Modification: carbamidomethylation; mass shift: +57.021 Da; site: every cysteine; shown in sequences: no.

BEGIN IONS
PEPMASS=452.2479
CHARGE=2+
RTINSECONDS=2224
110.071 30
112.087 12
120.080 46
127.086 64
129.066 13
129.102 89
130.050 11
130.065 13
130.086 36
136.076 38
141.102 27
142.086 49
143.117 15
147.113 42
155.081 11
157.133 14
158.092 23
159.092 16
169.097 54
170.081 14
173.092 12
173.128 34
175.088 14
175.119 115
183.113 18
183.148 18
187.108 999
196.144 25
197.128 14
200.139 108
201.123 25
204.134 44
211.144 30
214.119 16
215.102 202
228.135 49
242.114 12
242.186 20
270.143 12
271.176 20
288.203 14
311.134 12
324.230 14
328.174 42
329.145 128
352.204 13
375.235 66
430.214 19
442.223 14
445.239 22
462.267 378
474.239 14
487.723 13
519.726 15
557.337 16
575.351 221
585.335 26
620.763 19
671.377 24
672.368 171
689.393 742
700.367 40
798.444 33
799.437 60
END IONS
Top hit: DVNLSSLR, probability 0.99
Modifications: none
Elemental formula: C37H66N12O14
Calculated mass: 902.4821 Da
Mass error: -1.0 ppm
Share of listed intensity explained: 75%
Protein match: Disco interacting protein 2 homolog C (Dip2c, E9PWR4)
Residues: 608-615
Species: Mus musculus
Observed mass: 902.481 Da
Ions assigned: 112.087 is immonium R-NH3, 158.092 is y1-NH3, 173.128 is internal LS-CO, 175.119 is y1, 183.113 is internal LS-H2O, 187.108 is a2, 200.139 is internal NL-CO, 201.123 is internal LS, 214.119 is internal VN, 215.102 is b2, 228.135 is internal NL, 271.176 is y2-NH3, 288.203 is y2, 311.134 is b3-H2O, 329.145 is b3, 375.235 is y3, 445.239 is y4-NH3, 462.267 is y4, 557.337 is y5-H2O, 575.351 is y5, 671.377 is y6-H2O, 672.368 is y6-NH3, 689.393 is y6

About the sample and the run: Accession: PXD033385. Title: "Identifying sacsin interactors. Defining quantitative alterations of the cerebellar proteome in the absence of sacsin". Species listed for the study: Homo sapiens and Mus musculus. Recorded for this sample: strain: C57BL/6; material: cerebellum; genotype: wild type; extract: whole tissue lysate (8 M urea); method: Orbitrap Exploris 480. Enzymatic digestion was performed using trypsin. Acquired with HCD fragmentation.